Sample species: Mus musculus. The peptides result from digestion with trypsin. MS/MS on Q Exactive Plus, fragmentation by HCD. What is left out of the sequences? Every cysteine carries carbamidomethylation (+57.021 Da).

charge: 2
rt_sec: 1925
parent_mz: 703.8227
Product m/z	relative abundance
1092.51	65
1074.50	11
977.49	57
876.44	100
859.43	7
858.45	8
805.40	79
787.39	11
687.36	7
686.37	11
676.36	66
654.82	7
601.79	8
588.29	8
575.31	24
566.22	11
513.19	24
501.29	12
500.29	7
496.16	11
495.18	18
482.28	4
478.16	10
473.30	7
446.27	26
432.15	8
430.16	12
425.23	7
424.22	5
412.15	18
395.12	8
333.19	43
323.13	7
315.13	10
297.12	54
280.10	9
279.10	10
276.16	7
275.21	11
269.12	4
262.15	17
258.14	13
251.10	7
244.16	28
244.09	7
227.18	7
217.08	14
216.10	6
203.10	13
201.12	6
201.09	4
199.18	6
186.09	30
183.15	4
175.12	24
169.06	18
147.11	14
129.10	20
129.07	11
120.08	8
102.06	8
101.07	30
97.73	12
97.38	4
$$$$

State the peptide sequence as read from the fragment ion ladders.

Given a precursor m/z of 703.8227 and a charge of 2+, the neutral mass equals 1405.631 Da.

The y series goes from the C-terminus, and its starting value is water plus a proton (19.018):
y1 175.12: +156.10 = R
y2 262.15: +87.03 = S
y3 333.19: +71.04 = A
y4 446.27: +113.08 = L/I
y5 575.31: +129.04 = E
y6 676.36: +101.05 = T
y7 805.40: +129.04 = E
y8 876.44: +71.04 = A
y9 977.49: +101.05 = T
y10 1092.51: +115.02 = D
Last y ion to MH+: 314.13 = a gap, perhaps Q + W

b ladder, read from the N-terminal end, beginning with a proton (1.007):
b 315.13: +314.12 = a gap, perhaps Q + W
b 430.16: +115.03 = D

These steps get as far as [314.12 Da]DTAETELASR, leaving the gaps open. Mass does not tell L from I, so L stands for either.

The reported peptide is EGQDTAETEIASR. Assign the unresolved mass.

314.12 Da is EGQ, whose residues add up to 314.123.
Whole peptide: calculated 1405.632 Da, measured 1405.631.

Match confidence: 0.99
Annotation: imm. Q = 101.07, a1 = 102.06, b2-H2O = 169.06, y1 = 175.12, internal GQ = 186.09, internal AE = 201.09, internal QD-CO = 216.10, internal DT = 217.08, internal QD = 244.09, y2 = 262.15, b3-H2O = 297.12, b3 = 315.13, y3 = 333.19, b4-H2O = 412.15, b4 = 430.16, y4 = 446.27, b5-H2O = 513.19, y5 = 575.31, y11-H2O++ = 601.79, y6 = 676.36, y7-H2O = 787.39, y7 = 805.40, y8 = 876.44, y9 = 977.49, y10-H2O = 1074.50, y10 = 1092.51